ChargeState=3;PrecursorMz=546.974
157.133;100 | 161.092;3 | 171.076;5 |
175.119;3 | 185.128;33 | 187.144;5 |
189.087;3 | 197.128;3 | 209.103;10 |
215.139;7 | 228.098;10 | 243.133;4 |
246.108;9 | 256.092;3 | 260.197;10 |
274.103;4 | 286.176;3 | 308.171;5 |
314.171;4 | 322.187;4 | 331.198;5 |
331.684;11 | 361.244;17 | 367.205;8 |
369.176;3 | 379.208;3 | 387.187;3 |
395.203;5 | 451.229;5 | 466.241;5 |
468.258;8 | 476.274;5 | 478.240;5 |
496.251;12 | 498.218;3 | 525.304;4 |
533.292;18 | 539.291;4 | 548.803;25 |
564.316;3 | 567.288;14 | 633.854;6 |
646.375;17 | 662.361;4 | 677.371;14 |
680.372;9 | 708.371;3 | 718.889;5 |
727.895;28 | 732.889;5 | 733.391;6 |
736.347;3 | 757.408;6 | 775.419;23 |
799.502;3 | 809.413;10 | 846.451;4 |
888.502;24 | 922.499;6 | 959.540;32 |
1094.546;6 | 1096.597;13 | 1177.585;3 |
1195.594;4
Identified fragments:
- 260.20: y2
- 361.24: y3
- 476.27: y4
- 533.29: y5
- 646.38: y6
- 775.42: y7
- 888.50: y8
- 959.54: y9
- 1096.60: y10
- 548.80: y10++
- 633.85: y12++
- 677.37: y13++
- 727.90: y14++
- 185.13: b2
- 286.18: b3
- 680.37: b7
- 757.41: y7-H2O
- 379.21: y7-H2O++
- 718.89: y14-H2O++
- 525.30: b6-H2O
- 662.36: b7-H2O
- 331.68: b7-H2O++
- 367.21: b8-H2O++
- 157.13: a2
- 161.09: int. TS-CO
- 171.08: int. TS-H2O
- 187.14: int. LT-CO
- 189.09: int. TS
- 197.13: int. LT-H2O
- 209.10: int. HA
- 215.14: int. LT
- 228.10: int. TSG-H2O
- 243.13: int. IE
- 246.11: int. TSG
- 256.09: int. GDT-H2O
- 274.10: int. GDT
- 308.17: int. GLH
- 314.17: int. AIE
- 322.19: int. LHA
- 387.19: int. IGDT
- 395.20: int. SGLH
- 451.23: int. HAIE
Top candidate: ALTSGLHAIEIGDTLK [confident]
PTMs: none | Cleavages seen: 12 of 15 | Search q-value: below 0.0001 | Protein match: Glutathione hydrolase proenzyme (ggt, Q5LVR7) | Location: 568-583

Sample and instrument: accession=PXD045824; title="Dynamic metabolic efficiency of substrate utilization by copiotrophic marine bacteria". The study covers Alteromonas macleodii and Ruegeria pomeroyi DSS-3. Sample details: strain: DSS-3; material: cells; medium: acetate. The digest was prepared with trypsin. Instrument = Orbitrap Fusion.